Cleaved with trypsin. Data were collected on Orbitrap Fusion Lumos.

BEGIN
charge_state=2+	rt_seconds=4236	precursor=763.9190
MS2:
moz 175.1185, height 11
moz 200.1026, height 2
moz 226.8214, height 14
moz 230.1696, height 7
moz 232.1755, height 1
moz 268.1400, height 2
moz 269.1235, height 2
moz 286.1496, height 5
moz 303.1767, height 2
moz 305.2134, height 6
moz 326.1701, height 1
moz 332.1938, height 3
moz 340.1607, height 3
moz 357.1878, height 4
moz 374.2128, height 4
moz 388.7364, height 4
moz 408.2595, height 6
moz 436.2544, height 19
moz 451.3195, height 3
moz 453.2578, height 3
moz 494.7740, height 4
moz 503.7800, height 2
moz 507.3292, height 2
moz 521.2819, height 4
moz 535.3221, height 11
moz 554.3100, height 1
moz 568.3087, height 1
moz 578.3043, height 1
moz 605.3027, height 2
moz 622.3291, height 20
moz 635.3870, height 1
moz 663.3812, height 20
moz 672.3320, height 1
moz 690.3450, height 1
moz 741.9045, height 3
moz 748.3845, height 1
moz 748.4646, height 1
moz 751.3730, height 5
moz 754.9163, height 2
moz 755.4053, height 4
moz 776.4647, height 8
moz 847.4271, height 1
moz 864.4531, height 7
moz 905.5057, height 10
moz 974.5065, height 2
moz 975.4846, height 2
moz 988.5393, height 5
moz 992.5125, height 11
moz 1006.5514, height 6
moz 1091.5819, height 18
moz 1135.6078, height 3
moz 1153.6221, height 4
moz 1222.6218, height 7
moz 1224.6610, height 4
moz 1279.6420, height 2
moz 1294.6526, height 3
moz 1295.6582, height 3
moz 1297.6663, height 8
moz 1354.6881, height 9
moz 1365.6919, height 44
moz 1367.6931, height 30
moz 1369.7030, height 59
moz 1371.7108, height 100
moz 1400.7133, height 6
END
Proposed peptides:
  (tmtpro)-MVQLETFAQR [0.99]
Modified residues: a TMTpro tag on the N-terminus | Chemical formula: C61[13C]7H112N16[15N]2O19S | Monoisotopic mass: 1525.8247 Da | Mass error: -0.8 ppm | Intensity explained: 39% | Backbone bonds with an ion: 9 of 9 | Observed mass: 1525.823 Da
Marked peaks: 663.3812 = b3, 622.3291 = y5, 436.2544 = b1, 1091.5819 = y9, 535.3221 = b2, 992.5125 = y8, 175.1185 = y1, 905.5057 = b5, 776.4647 = b4, 864.4531 = y7, 408.2595 = a1, 1006.5514 = b6, 305.2134 = intact tag, 751.3730 = y6, 988.5393 = b6-18, 286.1496 = y2-17, 1224.6610 = b8, 521.2819 = y4, 357.1878 = y3-17, 755.4053 = parent-17^2, 374.2128 = y3, 1153.6221 = b7, 1135.6078 = b7-18, 303.1767 = y2, 754.9163 = parent-18^2, 975.4846 = y8-17, 974.5065 = y8-18, 605.3027 = y5-17, 507.3292 = a2, 847.4271 = y7-17, 635.3870 = a3, 748.4646 = a4